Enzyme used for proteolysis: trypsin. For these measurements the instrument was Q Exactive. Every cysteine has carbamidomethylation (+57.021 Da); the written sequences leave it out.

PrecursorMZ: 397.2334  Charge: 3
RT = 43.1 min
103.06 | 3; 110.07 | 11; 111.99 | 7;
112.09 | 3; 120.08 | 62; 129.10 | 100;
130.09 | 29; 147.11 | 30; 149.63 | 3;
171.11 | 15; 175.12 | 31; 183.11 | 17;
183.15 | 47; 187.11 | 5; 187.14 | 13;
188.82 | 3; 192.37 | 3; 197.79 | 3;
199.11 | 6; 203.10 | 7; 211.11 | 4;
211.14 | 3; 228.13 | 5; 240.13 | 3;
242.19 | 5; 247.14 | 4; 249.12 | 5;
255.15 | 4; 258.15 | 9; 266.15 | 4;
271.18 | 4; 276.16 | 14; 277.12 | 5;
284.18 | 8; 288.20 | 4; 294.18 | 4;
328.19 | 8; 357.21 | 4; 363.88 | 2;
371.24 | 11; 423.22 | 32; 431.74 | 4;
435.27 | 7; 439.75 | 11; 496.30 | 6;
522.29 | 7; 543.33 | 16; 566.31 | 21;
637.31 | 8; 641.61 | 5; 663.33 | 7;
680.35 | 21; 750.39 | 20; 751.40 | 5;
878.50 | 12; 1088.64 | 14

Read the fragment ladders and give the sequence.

With a charge of 3+, the precursor at m/z 397.2334 amounts to 1188.678 Da as a neutral molecule.

The y ladder begins at 19.018 (water plus a proton) and is read from the C-terminus:
y1 147.11: +128.09 = K
y2 276.16: +129.05 = E
y3 423.22: +147.06 = F
y4 522.29: +99.07 = V
y5 637.31: +115.02 = D
y6 750.39: +113.08 = L/I
y7 878.50: +128.11 = K
y9 1088.64: +210.14 = a gap consistent with L/I + P
Between the last y ion and the whole peptide (MH+): 101.05 = T

Together the steps give T<gap 210.14>KLDVFEK, with each open stretch written as its mass. I and L are not distinguished.

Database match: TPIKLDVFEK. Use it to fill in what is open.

PI weighs 210.137, for the gap of 210.14.
The whole peptide comes to 1188.675 Da, against 1188.678 measured.

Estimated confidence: 99%
Peak assignments:
- F immonium, 120.08
- y1-H2O, 129.10
- y1-NH3, 130.09
- y1, 147.11
- a2, 171.11
- b2, 199.11
- y2-H2O, 258.15
- y2, 276.16
- b3-H2O, 294.18
- internal LDV, 328.19
- internal KLD, 357.21
- y3, 423.22
- y7++, 439.75
- y8++, 496.30
- y4, 522.29
- y5, 637.31
- y6, 750.39
- y7, 878.50
- y9, 1088.64